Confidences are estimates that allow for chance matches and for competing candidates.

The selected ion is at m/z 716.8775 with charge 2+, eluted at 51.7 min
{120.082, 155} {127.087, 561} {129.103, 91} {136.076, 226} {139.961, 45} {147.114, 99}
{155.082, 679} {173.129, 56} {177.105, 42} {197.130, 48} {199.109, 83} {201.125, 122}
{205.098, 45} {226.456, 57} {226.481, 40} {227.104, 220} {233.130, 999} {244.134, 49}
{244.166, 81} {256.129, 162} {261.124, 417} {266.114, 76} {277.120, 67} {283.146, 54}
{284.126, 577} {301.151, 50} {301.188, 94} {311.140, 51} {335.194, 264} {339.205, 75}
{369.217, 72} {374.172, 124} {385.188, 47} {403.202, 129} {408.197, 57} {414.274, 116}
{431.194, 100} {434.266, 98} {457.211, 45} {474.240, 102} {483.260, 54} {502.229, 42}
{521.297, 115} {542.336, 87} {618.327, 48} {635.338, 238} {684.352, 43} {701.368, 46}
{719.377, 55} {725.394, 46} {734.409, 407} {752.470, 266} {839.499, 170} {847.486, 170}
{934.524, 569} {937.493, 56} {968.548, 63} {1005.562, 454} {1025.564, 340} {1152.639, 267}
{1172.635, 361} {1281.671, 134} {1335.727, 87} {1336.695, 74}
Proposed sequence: PYFGESPLQLGPK (secure)
Elemental formula: C68H101N15O19
Monoisotopic mass: 1431.7398 Da
Mass error: +0.4 ppm
Cleavages seen: 10 of 12
Neutral mass: 1431.740 Da
Stretches of unproven order: P1-Y2, P7-L8
Peaks accounted for: 120.08 imm. F, 129.10 y1-H2O, 136.08 imm. Y, 147.11 y1, 233.13 a2, 244.17 y2, 261.12 b2, 301.19 y3, 339.21 internal-PLQ, 408.20 b3, 414.27 y4, 542.34 y5, 752.47 y7, 839.50 y8, 968.55 y9, 1025.56 y10, 1172.64 y11

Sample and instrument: Enzymatic digestion was performed using trypsin. Fragmented by HCD.